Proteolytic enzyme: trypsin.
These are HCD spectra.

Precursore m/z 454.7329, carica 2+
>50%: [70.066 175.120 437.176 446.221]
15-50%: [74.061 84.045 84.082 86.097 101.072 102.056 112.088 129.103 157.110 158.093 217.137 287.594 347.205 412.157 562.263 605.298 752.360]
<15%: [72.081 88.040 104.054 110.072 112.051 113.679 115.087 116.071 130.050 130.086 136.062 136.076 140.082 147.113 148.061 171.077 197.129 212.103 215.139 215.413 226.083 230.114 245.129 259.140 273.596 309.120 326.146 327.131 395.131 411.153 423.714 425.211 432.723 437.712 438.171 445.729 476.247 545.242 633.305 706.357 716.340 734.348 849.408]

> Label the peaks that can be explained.
* 175.120 = y1 +R
* 347.205 = y3 +AT
* 476.247 = y4 +E
* 605.298 = y5 +E
* 752.360 = y6 +F
* 562.263 = b4
* 633.305 = b5 +A
* 734.348 = b6 +T
* 157.110 = y1-H2O
* 158.093 = y1-NH3
* 259.140 = y2-NH3
* 230.114 = y4-NH3(2+)
* 545.242 = b4-NH3
* 716.340 = b6-H2O
* 706.357 = a6
* 445.729 = precursor-H2O(2+)
* 446.221 = precursor-NH3(2+)
* 74.061 = imm(T)
* 84.045 = imm(E-H2O)
* 102.056 = imm(E)
* 112.088 = imm(R-NH3)

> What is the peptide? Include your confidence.
RFEEATR (high)

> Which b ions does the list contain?
b4, b5 and b6.

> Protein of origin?
Unconventional myosin-If (MYO1F, O00160), residues 858 to 864.